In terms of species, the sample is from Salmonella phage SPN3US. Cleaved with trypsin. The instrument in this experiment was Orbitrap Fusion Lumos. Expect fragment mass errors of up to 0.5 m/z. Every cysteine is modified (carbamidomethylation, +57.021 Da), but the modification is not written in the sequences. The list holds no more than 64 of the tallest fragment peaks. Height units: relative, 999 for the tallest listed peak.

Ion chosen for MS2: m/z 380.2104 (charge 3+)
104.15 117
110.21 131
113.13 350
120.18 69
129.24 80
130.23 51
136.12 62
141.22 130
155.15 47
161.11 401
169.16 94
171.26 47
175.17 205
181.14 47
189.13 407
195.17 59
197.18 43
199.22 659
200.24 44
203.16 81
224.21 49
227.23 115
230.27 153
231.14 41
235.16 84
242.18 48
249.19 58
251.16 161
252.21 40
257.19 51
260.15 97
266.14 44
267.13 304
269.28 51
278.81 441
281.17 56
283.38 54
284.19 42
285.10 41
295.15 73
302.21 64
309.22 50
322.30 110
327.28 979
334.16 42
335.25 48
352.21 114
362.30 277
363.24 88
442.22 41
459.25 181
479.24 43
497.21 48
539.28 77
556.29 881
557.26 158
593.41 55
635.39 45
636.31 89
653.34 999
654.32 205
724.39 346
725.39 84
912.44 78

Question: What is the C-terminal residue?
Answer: R = arginine.

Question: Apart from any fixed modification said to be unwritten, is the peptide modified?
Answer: No modifications to list.

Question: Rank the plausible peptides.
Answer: LLGMAPPHFR
P(correct): 99%
Alternatives: none in contention

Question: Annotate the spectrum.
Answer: imm M 104.15, imm H 110.21, imm F 120.18, y1 175.17, a2 199.22, b2 227.23, y3 2+ 230.27, b3-H2O 266.14, y4 2+ 278.81, y2 322.30, y5 2+ 327.28, y3-NH3 442.22, y3 459.25, y4-NH3 539.28, y4 556.29, y4 iso1 557.26, y5-NH3 636.31, y5 653.34, y5 iso1 654.32, y6 724.39, y6 iso1 725.39, y8 912.44

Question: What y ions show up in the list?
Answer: y1, y2, y3, y4, y5, y6 and y8.

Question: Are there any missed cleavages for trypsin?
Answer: No.